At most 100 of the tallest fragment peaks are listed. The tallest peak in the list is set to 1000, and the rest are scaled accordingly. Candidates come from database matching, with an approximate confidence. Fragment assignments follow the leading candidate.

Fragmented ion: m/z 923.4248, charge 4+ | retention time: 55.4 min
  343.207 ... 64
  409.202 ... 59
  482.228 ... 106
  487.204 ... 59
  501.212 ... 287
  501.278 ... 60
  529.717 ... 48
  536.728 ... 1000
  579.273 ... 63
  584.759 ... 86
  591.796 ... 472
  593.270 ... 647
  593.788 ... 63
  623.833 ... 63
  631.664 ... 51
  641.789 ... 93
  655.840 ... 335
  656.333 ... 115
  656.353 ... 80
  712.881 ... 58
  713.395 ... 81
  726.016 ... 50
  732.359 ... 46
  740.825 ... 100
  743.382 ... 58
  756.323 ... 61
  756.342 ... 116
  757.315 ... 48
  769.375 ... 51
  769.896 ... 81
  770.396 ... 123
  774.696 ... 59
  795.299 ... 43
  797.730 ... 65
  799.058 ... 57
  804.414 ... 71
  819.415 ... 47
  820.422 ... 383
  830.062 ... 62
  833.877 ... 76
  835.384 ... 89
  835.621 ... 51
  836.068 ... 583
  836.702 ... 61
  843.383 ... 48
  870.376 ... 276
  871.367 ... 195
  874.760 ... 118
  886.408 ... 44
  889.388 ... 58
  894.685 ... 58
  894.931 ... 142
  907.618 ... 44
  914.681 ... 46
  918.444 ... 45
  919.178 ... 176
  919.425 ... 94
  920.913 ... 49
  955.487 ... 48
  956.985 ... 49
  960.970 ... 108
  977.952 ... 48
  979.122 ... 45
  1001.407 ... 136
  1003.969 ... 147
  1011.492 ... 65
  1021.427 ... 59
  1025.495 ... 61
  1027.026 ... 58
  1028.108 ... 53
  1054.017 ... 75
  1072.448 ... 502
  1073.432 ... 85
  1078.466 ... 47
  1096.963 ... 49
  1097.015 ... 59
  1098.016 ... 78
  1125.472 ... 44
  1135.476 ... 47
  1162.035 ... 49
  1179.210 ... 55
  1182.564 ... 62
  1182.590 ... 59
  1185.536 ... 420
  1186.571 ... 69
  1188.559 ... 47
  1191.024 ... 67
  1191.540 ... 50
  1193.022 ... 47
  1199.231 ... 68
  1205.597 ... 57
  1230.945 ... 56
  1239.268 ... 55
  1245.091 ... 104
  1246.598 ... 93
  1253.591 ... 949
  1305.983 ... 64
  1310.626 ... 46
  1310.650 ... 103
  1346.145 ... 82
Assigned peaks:
- y3 +PAR, 343.207
- y5 +AS, 501.278
- y7 +NQ, 743.382
- y12, 1182.590
- y12^2, 591.796
- y13^2 +K, 655.840
- y15^2 +DL, 769.896
- y16^2 +T, 820.422
- y19^2 +S[Phospho]SL, 1003.969
- y21^2 +SV, 1097.015
- y22^3 +E, 774.696
- y24^2 +PS, 1253.591
- y24^3, 836.068
- y28^3, 979.122
- b6, 756.323
- b7 +N, 870.376
- b8 +M, 1001.407
- b8^2, 501.212
- b9 +A, 1072.448
- b9^2, 536.728
- b10 +L, 1185.536
- b10^2, 593.270
- b11^2 +P, 641.789
- b21^2, 1191.024
- y24-NH3^2, 1245.091
- b10-NH3^2, 584.759
- b13-H2O^2, 740.825
- b15-H2O^2, 833.877
- b17-H3PO4^2, 920.913
- b20-H2O^2, 1125.472
- prec-NH3^4, 919.178
- y15^2 M+1, 770.396
- prec-NH3^4 M+1, 919.425
Sequence: HNLFEDNMALPSESVS[Phospho]SLTDLKPPTGSNQASPAR, probability 40%; HNLFEDNMALPSES[Phospho]VSSLTDLKPPTGSNQASPAR, probability 25%; HNLFEDNMALPSESVSS[Phospho]LTDLKPPTGSNQASPAR, probability 20%; HNLFEDNMALPS[Phospho]ESVSSLTDLKPPTGSNQASPAR, probability 10%
Organism: Homo sapiens

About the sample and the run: This one is from Homo sapiens. Proteins were cut into peptides with trypsin. Mass spectrometer: autoflex.